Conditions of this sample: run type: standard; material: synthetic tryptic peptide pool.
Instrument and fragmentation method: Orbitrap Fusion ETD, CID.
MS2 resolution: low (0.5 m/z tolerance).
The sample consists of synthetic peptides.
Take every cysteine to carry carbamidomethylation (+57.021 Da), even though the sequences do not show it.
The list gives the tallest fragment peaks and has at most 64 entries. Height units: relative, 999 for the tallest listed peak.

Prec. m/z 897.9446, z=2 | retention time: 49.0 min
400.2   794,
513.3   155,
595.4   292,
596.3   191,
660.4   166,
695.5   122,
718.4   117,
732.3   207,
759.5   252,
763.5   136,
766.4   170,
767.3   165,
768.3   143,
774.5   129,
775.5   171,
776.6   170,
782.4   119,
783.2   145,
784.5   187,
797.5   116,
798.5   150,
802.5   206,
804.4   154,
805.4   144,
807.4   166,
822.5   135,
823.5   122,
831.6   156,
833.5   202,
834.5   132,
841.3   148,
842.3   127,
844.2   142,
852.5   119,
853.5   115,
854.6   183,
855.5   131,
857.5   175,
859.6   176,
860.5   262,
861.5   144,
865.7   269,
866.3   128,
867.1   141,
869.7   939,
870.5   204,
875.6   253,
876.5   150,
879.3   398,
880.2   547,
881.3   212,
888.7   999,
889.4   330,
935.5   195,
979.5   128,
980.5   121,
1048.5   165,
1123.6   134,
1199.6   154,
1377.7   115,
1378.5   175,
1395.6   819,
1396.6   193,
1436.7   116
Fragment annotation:
m/z 400.2: y3
m/z 513.3: y4
m/z 660.4: y5
m/z 807.4: y6
m/z 860.5: b8
m/z 861.5: b8 iso1
m/z 888.7: precursor-H2O^2
m/z 935.5: y7
m/z 1048.5: y8
m/z 1377.7: b12-H2O
m/z 1378.5: b12-NH3
m/z 1395.6: b12
m/z 1396.6: b12 iso1
m/z 1436.7: y12
Candidate: QMVSSDVLQM[Oxidation]FLPQR
Conf.: 99%
Chemical formula: C77H127N21O24S2
Monoisotopic mass: 1793.8804 Da
Error: -3.2 ppm
Share of listed intensity explained: 32%
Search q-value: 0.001
Observed mass: 1793.875 Da
Cleavage: one end was not made by the enzyme